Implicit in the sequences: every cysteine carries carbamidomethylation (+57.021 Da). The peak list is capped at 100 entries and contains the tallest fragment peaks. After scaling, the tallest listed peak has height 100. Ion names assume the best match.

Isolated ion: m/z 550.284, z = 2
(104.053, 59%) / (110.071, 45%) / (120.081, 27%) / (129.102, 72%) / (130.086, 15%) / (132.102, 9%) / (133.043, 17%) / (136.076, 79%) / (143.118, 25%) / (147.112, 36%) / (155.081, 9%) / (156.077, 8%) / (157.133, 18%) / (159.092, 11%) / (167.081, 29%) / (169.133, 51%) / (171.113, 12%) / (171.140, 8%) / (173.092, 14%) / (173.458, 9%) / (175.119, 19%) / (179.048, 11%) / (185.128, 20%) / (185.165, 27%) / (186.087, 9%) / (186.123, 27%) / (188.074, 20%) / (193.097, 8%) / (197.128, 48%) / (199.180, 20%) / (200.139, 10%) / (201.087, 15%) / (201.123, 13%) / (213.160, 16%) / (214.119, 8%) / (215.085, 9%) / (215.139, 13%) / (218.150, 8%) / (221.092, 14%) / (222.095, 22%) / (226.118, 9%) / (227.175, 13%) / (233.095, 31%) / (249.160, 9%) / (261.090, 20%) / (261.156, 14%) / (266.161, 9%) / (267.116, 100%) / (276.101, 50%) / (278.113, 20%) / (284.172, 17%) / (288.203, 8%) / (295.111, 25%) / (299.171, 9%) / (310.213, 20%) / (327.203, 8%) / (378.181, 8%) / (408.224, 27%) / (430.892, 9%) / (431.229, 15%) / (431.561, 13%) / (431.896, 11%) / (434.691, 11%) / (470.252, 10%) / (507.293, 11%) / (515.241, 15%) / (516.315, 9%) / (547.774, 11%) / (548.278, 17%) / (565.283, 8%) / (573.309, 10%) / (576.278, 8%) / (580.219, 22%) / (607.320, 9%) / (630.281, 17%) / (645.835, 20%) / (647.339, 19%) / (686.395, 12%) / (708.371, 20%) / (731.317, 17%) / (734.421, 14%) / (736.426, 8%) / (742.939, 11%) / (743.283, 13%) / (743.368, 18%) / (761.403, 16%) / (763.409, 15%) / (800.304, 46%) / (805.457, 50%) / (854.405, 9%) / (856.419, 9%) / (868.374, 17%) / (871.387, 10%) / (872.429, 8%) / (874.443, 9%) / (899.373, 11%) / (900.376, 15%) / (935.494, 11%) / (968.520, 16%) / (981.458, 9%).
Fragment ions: 147.11 is y1+ +K | 261.16 is y2+ +N | 408.22 is y3+ +F | 507.29 is y4+ +V | 734.42 is y6+ +NL | 805.46 is y7+ +A | 968.52 is y8+ +Y | 295.11 is b2+ +MY | 129.10 is y1-H2O+ | 130.09 is y1-NH3+ | 267.12 is a2+ | 299.17 is internal ANL | 327.20 is internal NLV | 104.05 is Imm-M | 120.08 is Imm-F | 136.08 is Imm-Y
Best hit: MYANLVFNK (prob. 0.95)
Modifications: none
Elemental formula: C51H78N12O13S
Matched intensity: 30%
Bond coverage: 7 of 8
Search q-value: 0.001
Protein: Tryptophan synthase alpha chain (trpA, Q8X7B5)
Taxon: Escherichia coli
Precursor neutral mass: 1098.553 Da

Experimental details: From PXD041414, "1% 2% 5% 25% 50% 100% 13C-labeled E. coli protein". The analysed material came from Escherichia coli. Escherichia coli was grown in M9 medium with glucose at several 13C atom abundances (natural abundance up to 99%) to provide partially labelled proteomes for developing and testing Aerith, a software tool that simulates and visualises isotopic envelopes of labelled peptides and metabolites. A few 50% runs were re-acquired with different precursor isolation windows. Experimental condition: material: cells; medium: M9 minimal medium with glucose; extract: TCA-acetone protein extract, FASP tryptic digest; treatment: 13C-glucose labelling; dose: 5% 13C atom abundance. Enzyme used for proteolysis: trypsin. The measurements used Orbitrap Fusion as the mass spectrometer and HCD for fragmentation.